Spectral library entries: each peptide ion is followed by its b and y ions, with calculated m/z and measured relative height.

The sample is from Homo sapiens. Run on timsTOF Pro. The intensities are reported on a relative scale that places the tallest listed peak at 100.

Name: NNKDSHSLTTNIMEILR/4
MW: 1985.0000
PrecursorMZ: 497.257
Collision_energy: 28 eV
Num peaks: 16
288.203 36 y2
392.173 40 b7^2
401.287 71 y3
448.715 40 b8^2
499.239 24 b9^2
530.330 100 y4
549.762 39 b10^2
606.784 39 b11^2
661.370 72 y5
696.306 14 b6
774.454 16 y6
783.338 31 b7
793.367 29 b14^2
896.422 28 b8
997.470 19 b9
1212.560 30 b11

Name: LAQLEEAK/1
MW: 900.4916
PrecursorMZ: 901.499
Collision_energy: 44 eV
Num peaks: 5
313.187 100 b3
476.235 79 y4
555.314 55 b5
684.356 61 b6
755.393 87 b7

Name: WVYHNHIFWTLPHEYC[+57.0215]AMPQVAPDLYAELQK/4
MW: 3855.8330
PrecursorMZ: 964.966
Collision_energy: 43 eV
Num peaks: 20
388.255 36 y3
538.785 100 y9^2
574.303 70 y10^2
588.335 35 y5
751.398 65 y6
837.379 48 b6
864.483 48 y7
917.447 35 y16^2
930.952 52 b14^2
950.463 75 b7
979.509 16 y8
1076.562 45 y9
1097.532 16 b8
1128.018 56 b17^2
1147.599 96 y10
1193.538 46 b18^2
1246.668 53 y11
1306.094 71 b20^2
1355.628 29 b21^2
1391.146 44 b22^2

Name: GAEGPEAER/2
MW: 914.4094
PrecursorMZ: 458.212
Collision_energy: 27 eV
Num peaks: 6
304.162 28 y2
375.199 31 y3
504.241 41 y4
601.294 30 y5
658.315 100 y6
787.358 37 y7

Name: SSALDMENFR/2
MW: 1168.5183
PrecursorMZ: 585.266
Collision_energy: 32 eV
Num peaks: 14
246.108 14 b3
322.187 13 y2
359.193 13 b4
436.230 21 y3
474.219 10 b5
565.273 33 y4
605.260 25 b6
696.313 44 y5
811.340 100 y6
848.345 14 b8
924.424 54 y7
995.414 2 b9
995.461 37 y8
1082.494 11 y9

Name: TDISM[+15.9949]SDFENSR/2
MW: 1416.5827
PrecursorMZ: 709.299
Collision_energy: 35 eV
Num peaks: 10
217.082 60 b2
376.194 28 y3
417.198 37 b4
652.305 77 y5
854.364 13 y7
913.361 64 b8
1001.399 55 y8
1042.403 31 b9
1088.431 100 y9
1201.515 32 y10

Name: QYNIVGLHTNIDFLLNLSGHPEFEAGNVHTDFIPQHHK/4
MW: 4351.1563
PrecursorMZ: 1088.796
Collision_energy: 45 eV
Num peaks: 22
284.172 100 y2
406.172 74 b3
421.231 62 y3
519.256 67 b4
570.793 89 b10^2
618.325 84 b5
630.318 55 y10^2
646.342 87 y5
675.346 44 b6
788.430 48 b7
865.424 54 y15^2
925.489 43 b8
1052.006 9 y18^2
1122.569 52 y9
1125.587 60 b20^2
1149.046 71 y20^2
1192.562 71 y21^2
1249.104 33 y22^2
1306.125 60 y23^2
1358.696 7 y11
1362.667 48 y24^2
1419.209 64 y25^2

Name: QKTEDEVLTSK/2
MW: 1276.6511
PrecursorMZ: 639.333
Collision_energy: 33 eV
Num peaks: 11
335.193 100 y3
358.208 54 b3
448.277 98 y4
547.345 81 y5
602.278 67 b5
676.388 48 y6
791.415 38 y7
920.457 20 y8
943.473 87 b8
1021.505 62 y9
1149.600 22 y10

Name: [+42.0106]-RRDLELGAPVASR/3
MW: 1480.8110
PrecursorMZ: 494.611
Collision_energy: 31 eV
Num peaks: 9
441.743 48 b7^2
450.251 51 y9^2
470.247 34 b3
529.309 72 y5
600.346 27 y6
657.368 100 y7
770.452 52 y8
882.479 51 b7
899.495 57 y9

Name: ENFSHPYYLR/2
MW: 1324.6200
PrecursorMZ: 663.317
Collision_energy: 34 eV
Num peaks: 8
391.161 42 b3
614.330 33 y4
615.252 13 b5
711.382 100 y5
848.441 29 y6
935.473 38 y7
1082.542 16 y8
1151.516 27 b9